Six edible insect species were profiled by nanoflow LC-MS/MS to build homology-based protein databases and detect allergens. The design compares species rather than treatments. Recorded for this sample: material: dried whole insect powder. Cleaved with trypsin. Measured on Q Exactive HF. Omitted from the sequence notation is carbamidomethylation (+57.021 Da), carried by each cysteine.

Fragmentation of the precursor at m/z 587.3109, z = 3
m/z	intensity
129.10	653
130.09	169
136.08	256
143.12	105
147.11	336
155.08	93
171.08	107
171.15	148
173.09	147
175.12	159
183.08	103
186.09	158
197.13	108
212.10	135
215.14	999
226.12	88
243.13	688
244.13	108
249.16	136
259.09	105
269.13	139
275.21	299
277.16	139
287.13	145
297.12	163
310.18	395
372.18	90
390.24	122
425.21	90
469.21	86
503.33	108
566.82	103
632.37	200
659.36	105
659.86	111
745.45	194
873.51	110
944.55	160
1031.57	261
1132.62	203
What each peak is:
129.10	y1-H2O
130.09	y1-NH3
147.11	y1
155.08	int AT-H2O
173.09	int AT
186.09	int AGG
215.14	a2
243.13	b2
259.09	int EE
269.13	int SAQ-H2O
275.21	y2
287.13	int SAQ
372.18	b3
390.24	y3
503.33	y4
566.82	y10^2
632.37	y5
659.36	y13^2
659.86	y13^2 iso1
745.45	y6
873.51	y7
944.55	y8
1031.57	y9
1132.62	y10
Plausible peptides:
- LEEAGGATSAQIELN[Deamidated]KK | 0.99
PTMs: deamidation on N15 | Chemical formula: C74H126N20O29 | Mass error: +6.2 ppm | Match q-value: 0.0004